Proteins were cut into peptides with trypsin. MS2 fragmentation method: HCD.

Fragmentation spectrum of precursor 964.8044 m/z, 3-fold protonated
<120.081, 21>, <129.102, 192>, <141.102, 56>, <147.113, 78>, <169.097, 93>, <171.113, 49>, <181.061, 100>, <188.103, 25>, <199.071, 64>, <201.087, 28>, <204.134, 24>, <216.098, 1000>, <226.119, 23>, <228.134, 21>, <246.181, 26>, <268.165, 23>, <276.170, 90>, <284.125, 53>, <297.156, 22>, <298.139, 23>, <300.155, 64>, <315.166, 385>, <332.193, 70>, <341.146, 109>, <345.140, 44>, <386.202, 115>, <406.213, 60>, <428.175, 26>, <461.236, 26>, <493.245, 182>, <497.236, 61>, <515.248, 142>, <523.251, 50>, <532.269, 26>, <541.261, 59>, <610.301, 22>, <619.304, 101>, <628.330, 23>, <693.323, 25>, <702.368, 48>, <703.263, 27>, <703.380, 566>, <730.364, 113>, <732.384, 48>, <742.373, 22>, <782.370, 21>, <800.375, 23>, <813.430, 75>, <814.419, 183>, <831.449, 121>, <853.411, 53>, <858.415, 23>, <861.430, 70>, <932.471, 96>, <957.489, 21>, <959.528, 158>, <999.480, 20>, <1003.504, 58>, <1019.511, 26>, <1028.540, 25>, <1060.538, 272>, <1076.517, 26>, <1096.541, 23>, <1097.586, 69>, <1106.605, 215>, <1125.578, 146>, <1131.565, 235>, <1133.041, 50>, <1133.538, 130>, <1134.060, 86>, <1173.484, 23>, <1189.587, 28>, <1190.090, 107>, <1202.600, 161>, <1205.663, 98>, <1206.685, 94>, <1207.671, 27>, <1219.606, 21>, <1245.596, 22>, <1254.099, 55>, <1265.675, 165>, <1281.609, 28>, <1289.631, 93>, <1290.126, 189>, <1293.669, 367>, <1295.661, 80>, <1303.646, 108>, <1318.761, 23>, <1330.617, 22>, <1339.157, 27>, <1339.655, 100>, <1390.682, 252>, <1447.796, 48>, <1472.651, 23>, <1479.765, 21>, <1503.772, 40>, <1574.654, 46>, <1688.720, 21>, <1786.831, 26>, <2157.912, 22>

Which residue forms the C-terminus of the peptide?
The residue is lysine (K).

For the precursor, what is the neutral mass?
The neutral mass is 2891.391 Da, from (m/z − 1.00728) × 3.

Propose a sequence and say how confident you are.
SQVAELNDDDKDDEIVFKQPISC[+57.0215]VK 99%

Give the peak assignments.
[(147.113, "y1"), (246.181, "y2"), (406.213, "y3"), (493.245, "y4"), (703.380, "y6"), (831.449, "y7"), (959.528, "y8"), (1106.605, "y9"), (1205.663, "y10"), (1318.761, "y11"), (1447.796, "y12"), (1133.041, "y19++"), (1189.587, "y20++"), (1254.099, "y21++"), (1289.631, "y22++"), (1339.157, "y23++"), (216.098, "b2"), (315.166, "b3"), (386.202, "b4"), (515.248, "b5"), (628.330, "b6"), (742.373, "b7"), (1574.654, "b14"), (129.102, "y1-H2O"), (813.430, "y7-H2O"), (814.419, "y7-NH3"), (1245.596, "y21-NH3++"), (199.071, "b2-NH3"), (297.156, "b3-H2O"), (298.139, "b3-NH3"), (497.236, "b5-H2O"), (188.103, "a2"), (171.113, "int(VA)"), (201.087, "int(AE)"), (226.119, "int(QP)"), (228.134, "int(QV)"), (276.170, "int(FK)"), (300.155, "int(VAE)"), (120.081, "Imm-F"), (1133.538, "y19++ M+1"), (1290.126, "y22++ M+1")]